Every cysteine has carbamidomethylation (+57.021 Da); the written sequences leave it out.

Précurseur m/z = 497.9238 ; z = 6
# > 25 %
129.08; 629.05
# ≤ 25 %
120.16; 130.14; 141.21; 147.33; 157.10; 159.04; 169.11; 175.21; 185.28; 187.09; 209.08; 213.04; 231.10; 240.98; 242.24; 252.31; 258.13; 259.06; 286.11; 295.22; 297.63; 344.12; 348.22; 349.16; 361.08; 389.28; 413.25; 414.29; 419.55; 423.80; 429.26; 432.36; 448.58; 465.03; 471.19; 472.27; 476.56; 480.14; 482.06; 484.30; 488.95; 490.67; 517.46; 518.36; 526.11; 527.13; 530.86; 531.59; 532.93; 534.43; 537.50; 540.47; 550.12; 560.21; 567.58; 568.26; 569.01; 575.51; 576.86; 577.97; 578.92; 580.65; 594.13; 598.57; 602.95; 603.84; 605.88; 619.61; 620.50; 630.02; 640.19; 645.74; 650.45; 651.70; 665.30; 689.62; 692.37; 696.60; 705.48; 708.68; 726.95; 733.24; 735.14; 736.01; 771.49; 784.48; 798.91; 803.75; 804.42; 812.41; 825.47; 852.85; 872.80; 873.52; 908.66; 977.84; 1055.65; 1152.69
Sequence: DAIKFPDMIHAFKPDPVTNRQEAWR [0.99]
Modifications: none | Precursor mass error: +0.7 ppm | Matched intensity: 41% | Bond coverage: 12 of 24 | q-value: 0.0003 | Protein's organism: Methylorubrum extorquens
Peak identities: {"120.16": "Imm-F", "159.04": "Imm-W", "175.21": "y1", "187.09": "b2", "361.08": "y2", "432.36": "y3", "530.86": "y8(2+)", "629.05": "y10(2+)", "651.70": "y16(3+)", "735.14": "y12(2+)", "771.49": "y19(3+)", "798.91": "y13(2+)", "803.75": "y20(3+)", "872.80": "y14(2+)"}

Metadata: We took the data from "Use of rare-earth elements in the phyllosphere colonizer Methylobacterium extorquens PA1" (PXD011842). Organism of origin: Methylorubrum extorquens PA1. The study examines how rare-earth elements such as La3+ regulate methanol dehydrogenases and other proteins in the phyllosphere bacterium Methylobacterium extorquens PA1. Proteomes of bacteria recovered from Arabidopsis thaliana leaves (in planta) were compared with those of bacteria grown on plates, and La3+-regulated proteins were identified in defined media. The sample: strain: PA1; material: bacterial cells. Peptides were generated by digestion with trypsin. The spectra come from Orbitrap Fusion, and fragmentation was by HCD. Expect fragment mass errors of up to 0.5 m/z.